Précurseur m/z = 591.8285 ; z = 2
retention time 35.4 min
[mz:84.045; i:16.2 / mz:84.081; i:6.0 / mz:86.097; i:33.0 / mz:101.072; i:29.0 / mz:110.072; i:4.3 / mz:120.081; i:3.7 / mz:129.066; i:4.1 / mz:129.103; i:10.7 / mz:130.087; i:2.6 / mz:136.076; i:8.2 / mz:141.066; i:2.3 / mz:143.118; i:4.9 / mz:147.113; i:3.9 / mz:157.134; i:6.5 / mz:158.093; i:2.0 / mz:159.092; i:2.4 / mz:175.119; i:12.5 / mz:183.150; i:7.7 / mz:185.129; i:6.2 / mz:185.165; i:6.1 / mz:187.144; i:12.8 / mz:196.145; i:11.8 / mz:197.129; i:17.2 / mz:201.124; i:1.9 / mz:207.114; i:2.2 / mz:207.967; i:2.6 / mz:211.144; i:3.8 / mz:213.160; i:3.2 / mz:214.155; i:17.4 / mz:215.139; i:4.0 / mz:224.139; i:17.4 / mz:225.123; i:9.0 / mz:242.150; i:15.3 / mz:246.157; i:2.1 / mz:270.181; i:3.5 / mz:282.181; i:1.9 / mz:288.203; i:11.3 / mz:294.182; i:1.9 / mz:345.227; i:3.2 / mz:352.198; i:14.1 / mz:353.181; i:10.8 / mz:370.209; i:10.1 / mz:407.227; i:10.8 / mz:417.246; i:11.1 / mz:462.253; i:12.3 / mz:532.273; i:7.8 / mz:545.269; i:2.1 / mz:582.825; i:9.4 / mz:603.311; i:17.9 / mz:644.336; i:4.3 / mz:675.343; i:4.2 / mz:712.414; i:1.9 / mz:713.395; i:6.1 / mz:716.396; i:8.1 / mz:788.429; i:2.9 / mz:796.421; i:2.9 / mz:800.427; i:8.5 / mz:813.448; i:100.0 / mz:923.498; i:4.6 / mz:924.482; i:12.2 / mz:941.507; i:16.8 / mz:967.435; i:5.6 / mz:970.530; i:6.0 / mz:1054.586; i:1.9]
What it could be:
1. QLQPLADELR (very strong, 99%)
Modified residues: none
Molecular formula: C51H87N15O17
Error: +1.7 ppm
Intensity explained: 72%
Neutral mass: 1181.642 Da
Peaks accounted for: 84.045: immonium E-H2O, 86.097: immonium L/I, 101.072: a(1), 157.134: int LA-CO, 158.093: y(1)-NH3, 175.119: y(1), 183.150: int PL-CO, 185.129: int LA, 211.144: int PL, 214.155: a(2), 224.139: b(2)-H2O, 225.123: b(2)-NH3, 242.150: b(2), 282.181: int PLA, 288.203: y(2), 352.198: b(3)-H2O, 353.181: b(3)-NH3, 370.209: b(3), 407.227: y(7)^2, 417.246: y(3), 462.253: y(8)-H2O^2, 532.273: y(4), 582.825: precursor-H2O^2, 603.311: y(5), 716.396: y(6), 796.421: y(7)-NH3, 813.448: y(7), 923.498: y(8)-H2O, 924.482: y(8)-NH3, 941.507: y(8), 1054.586: y(9)

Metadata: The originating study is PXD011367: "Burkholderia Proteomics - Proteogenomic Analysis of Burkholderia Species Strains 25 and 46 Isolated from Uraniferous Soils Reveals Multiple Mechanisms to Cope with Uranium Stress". Source species: Burkholderia sp. H5.7(2011). Experimental condition: strain: SRS-46; genome: SAMN08567954; material: cells; treatment: untreated (no uranium); dose: 0 µM uranium; time: 1 day; medium: 4 M medium with 0.04% yeast extract. The protein sample was treated with trypsin for digestion. Data acquired on Q Exactive.